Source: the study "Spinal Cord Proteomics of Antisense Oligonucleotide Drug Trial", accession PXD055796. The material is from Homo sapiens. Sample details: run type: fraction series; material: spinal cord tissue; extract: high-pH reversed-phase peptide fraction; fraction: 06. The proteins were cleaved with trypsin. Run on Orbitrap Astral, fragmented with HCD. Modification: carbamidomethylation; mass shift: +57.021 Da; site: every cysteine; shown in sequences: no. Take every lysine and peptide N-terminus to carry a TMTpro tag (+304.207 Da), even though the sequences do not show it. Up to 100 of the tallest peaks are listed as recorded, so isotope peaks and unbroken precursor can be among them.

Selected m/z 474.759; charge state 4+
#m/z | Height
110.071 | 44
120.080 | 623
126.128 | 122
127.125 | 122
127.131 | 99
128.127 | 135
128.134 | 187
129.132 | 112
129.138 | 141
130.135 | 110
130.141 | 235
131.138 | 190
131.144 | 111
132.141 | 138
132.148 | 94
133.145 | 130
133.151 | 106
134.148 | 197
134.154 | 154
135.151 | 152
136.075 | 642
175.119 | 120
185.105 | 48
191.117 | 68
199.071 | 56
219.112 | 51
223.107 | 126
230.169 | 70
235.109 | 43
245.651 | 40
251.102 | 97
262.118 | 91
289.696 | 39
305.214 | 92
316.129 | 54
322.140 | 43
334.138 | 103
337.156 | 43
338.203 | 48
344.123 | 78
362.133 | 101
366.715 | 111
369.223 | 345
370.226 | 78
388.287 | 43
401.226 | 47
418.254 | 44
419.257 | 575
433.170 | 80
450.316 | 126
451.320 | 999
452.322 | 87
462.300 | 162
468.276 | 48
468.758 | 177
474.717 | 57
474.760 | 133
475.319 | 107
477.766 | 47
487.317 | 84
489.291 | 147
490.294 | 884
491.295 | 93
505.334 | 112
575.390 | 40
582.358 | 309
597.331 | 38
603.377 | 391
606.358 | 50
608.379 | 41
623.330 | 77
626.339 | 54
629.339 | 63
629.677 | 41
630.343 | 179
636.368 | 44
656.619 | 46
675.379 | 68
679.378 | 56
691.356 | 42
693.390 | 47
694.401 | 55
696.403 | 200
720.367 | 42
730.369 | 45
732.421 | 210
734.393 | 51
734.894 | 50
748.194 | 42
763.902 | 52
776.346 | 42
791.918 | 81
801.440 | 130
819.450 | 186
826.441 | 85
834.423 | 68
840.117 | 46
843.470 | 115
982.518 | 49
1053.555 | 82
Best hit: NALESYAFNMK
Estimated confidence: 0.99
Monoisotopic mass: 1895.0108 Da
Share of listed intensity explained: 70%
Cleavages seen: 10 of 10
Residues the ladder does not order: none
Marked peaks:
120.08 imm. F
126.13 reporter ion
127.13 reporter ion
127.13 reporter ion
128.13 reporter ion
128.13 reporter ion
129.13 reporter ion
129.14 reporter ion
130.14 reporter ion
130.14 reporter ion
131.14 reporter ion
131.14 reporter ion
132.14 reporter ion
132.15 reporter ion
133.15 reporter ion
133.15 reporter ion
134.15 reporter ion
134.15 reporter ion
135.15 reporter ion
136.08 imm. Y
191.12 internal AF-CO
219.11 internal AF
223.11 internal SY-CO
235.11 internal YA
251.10 internal SY
262.12 internal FN
305.21 tag ion
322.14 internal SYA
419.26 b1
451.32 y1
452.32 y1 13C
462.30 a2
474.76 precursor⁴⁺
490.29 b2
491.30 b2 13C
582.36 y2
603.38 b3
679.38 y3-NH3
696.40 y3
732.42 b4
801.44 b5-H2O
819.45 b5
826.44 y4-NH3
843.47 y4
982.52 b6
1053.56 b7